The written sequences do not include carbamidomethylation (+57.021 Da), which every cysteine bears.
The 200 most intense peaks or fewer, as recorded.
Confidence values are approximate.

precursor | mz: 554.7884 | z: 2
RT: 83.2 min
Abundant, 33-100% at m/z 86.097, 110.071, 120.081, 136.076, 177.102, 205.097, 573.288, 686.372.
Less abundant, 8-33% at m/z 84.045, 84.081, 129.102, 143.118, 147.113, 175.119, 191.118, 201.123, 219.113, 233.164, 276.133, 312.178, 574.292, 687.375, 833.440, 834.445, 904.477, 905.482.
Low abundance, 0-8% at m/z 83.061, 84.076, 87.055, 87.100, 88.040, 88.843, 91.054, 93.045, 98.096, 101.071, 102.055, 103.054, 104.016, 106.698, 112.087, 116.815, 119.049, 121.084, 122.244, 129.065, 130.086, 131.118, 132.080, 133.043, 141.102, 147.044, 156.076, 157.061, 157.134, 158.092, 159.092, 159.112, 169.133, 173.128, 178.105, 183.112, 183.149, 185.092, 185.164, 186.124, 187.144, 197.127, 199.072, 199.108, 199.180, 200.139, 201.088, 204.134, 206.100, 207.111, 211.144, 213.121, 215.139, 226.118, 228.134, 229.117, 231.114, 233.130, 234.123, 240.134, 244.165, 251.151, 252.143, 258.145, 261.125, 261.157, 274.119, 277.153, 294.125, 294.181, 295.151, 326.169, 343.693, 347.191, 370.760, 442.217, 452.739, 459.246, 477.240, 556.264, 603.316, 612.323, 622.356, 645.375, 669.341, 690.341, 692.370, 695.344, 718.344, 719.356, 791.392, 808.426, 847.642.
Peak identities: 175.119 y1; 312.178 y2; 459.246 y3; 573.288 y4; 686.372 y5; 343.693 y5^2+; 833.440 y6; 904.477 y7; 452.739 y7^2+; 205.097 b2; 276.133 b3; 158.092 y1-NH3; 295.151 y2-NH3; 442.217 y3-NH3; 669.341 y5-NH3; 177.102 a2; 191.118 int(FA-CO); 200.139 int(IN-CO); 219.113 int(FA); 228.134 int(IN); 233.164 int(FI-CO); 261.157 int(FI); 86.097 imm(L/I); 87.055 imm(N); 110.071 imm(H); 112.087 imm(R-NH3); 120.081 imm(F); 87.100 imm(L/I) isotope; 121.084 imm(F) isotope; 178.105 a2 isotope; 206.100 b2 isotope; 574.292 y4 isotope; 687.375 y5 isotope; 834.445 y6 isotope; 905.482 y7 isotope
Best hit: GFAFINFHR
Match confidence: almost certain
Formula: C54H73N15O11
Calculated mass: 1107.5614 Da
Precursor error: +0.8 ppm
Share of listed intensity explained: 65%
Cleavages seen: 7 of 8
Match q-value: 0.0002

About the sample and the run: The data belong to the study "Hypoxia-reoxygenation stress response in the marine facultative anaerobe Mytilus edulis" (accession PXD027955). The sample derives from Mytilus edulis. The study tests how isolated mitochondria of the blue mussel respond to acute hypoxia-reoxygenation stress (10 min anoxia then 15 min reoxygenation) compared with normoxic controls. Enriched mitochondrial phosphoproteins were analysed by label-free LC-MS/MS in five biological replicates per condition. The sample: material: digestive gland mitochondria; extract: phosphoprotein enrichment; treatment: hypoxia-reoxygenation (10 min anoxia, 15 min reoxygenation). Proteolytic enzyme: trypsin. Data were collected on Q Exactive.